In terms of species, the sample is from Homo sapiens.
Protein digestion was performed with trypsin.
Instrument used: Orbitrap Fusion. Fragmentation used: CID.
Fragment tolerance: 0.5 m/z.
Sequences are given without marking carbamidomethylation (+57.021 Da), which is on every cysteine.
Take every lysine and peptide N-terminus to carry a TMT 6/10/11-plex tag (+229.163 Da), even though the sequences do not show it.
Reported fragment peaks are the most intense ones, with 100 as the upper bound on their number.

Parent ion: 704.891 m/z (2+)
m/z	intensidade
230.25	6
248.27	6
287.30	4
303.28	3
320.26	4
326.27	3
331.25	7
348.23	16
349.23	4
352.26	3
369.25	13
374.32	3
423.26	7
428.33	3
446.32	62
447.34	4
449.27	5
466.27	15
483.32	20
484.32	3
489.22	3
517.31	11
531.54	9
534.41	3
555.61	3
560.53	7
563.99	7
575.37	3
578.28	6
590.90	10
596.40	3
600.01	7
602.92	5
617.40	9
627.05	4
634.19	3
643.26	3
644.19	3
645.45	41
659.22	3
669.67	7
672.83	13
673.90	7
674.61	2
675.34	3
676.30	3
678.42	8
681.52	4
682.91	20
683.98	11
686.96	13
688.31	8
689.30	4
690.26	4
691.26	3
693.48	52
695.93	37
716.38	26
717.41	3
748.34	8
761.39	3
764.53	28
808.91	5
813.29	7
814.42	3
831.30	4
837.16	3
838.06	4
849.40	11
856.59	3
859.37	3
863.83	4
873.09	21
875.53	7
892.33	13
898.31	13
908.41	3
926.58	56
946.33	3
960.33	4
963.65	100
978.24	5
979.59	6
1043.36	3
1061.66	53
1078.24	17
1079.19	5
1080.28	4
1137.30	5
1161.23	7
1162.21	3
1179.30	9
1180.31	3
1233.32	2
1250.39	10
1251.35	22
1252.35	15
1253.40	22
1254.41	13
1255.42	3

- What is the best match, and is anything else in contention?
  TDAQAPLPGGPR
P(correct): 99%

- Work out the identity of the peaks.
  483.32 y5, 596.40 y6, 693.48 y7, 764.53 y8, 963.65 y10, 331.25 b1, 446.32 b2, 517.31 b3, 645.45 b4, 716.38 b5, 926.58 b7, 369.25 y4-NH3, 466.27 y5-NH3, 875.53 y9-NH3, 428.33 b2-H2O, 303.28 a1, 617.40 a4, 695.93 precursor-H2O 2+, 447.34 b2 isotope, 484.32 y5 isotope, 717.41 b5 isotope